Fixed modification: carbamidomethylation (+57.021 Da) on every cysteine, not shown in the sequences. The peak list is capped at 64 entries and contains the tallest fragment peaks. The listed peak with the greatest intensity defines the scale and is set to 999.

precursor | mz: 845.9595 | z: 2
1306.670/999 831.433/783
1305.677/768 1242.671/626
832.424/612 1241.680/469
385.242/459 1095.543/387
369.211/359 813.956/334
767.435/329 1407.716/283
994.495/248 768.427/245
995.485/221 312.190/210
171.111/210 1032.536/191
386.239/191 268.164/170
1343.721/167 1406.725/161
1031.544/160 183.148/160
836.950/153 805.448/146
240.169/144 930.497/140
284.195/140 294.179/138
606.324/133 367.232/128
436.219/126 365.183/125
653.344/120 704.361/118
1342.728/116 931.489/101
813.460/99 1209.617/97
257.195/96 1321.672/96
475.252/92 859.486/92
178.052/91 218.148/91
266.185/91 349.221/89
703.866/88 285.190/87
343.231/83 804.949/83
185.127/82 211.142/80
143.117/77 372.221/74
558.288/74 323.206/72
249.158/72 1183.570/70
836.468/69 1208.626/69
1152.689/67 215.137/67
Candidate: K(carb)LTPITYPQGLAM(ox)AK
Assignment confidence: 0.50
Alternative assignments: (carb)-KLTPITYPQGLAM(ox)AK 0.35
Positional isomers that this scan does not fully resolve.
Protein match: Ras-related C3 botulinum toxin substrate 1 (Rac1, P63001)
Location: 133-147
Interpreted peaks (top candidate):
mz,ion
218.148,y(2)
257.195,a(2)
268.164,b(2)-NH3
285.190,b(2)
294.179,internal LTP-H2O
312.190,internal LTP
365.183,y(3)
369.211,b(3)-NH3
372.221,y(4)-CH4SO
386.239,b(3)
436.219,y(4)
475.252,internal PITY
606.324,y(6)
653.344,y(12)^2
703.866,y(13)^2
704.361,y(13)^2+i
767.435,y(8)-CH4SO
813.956,prec-CH4SO^2
831.433,y(8)
836.950,prec-H2O^2
930.497,y(9)-CH4SO
994.495,y(9)
1031.544,y(10)-CH4SO
1095.543,y(10)
1208.626,y(11)
1241.680,y(12)-CH4SO
1305.677,y(12)
1306.670,y(12)+i
1342.728,y(13)-CH4SO
1343.721,y(13)-CH4SO+i
1406.725,y(13)

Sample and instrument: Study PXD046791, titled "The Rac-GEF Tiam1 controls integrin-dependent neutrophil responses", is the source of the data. Organism(s): Mus musculus. The study asks how the Rac-GEF Tiam1 controls neutrophil adhesion, migration and effector responses. Proteins binding nucleotide-free GST-Rac1-G15A were pulled down from fMLP-stimulated wild type and Tiam1 knockout mouse neutrophils and identified by mass spectrometry. Sample details: material: neutrophils; treatment: fMLP; bait GST-Rac1-G15A; extract: GST-Rac1-G15A pull-down, high-pH reversed-phase fractions. The protease here was trypsin. Precursors were fragmented using HCD; instrument: Orbitrap Fusion Lumos.